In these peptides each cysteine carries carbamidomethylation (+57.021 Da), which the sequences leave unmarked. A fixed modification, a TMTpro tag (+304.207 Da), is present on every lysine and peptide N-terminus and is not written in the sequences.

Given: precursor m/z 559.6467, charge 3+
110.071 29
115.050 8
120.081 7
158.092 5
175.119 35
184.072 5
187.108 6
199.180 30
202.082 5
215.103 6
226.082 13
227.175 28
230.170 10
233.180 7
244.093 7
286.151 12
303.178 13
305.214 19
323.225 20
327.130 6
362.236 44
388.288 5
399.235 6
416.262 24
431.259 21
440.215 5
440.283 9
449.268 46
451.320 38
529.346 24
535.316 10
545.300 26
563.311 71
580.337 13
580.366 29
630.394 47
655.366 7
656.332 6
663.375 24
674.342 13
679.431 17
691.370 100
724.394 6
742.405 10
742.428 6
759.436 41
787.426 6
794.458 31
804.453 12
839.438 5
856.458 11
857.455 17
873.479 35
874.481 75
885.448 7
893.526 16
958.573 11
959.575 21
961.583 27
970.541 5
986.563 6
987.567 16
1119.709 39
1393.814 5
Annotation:
175.119	y1 +R
303.178	y2 +Q
416.262	y3 +L
529.346	y4 +L
630.394	y5 +T
759.436	y6 +E
873.479	y7 +N
986.563	y8 +L
362.236	b1 +G
449.268	b2 +S
563.311	b3 +N
691.370	b4 +Q
804.453	b5 +L
158.092	y1-NH3
286.151	y2-NH3
399.235	y3-NH3
742.405	y6-NH3
856.458	y7-NH3
431.259	b2-H2O
545.300	b3-H2O
674.342	b4-NH3
787.426	b5-NH3
535.316	a3
663.375	a4
184.072	int SN-H2O
199.180	int LL-CO
202.082	int SN
226.082	int NE-H2O
227.175	int LL
244.093	int NE
305.214	tag ion
Suggested sequence: GSNQLNETLLQR - 99%
Formula: C64[13C]7H122N20[15N]2O24
Calculated mass: 1675.9178 Da
Matched intensity: 59%
Cleavages seen: 11 of 11
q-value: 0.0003
Neutral mass: 1675.918 Da

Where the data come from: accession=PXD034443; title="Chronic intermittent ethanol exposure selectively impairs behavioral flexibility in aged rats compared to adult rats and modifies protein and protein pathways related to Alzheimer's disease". Species: Rattus norvegicus. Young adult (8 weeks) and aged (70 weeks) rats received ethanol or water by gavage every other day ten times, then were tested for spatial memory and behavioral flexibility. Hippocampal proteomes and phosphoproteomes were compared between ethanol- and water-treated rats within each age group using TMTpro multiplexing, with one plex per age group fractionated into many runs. Conditions of this sample: material: hippocampus; time: aged (70 weeks old at start); tmt mix: ethanol gavage and water gavage rats; fraction: 22. Digest: trypsin. Mass spectrometer used: Q Exactive HF.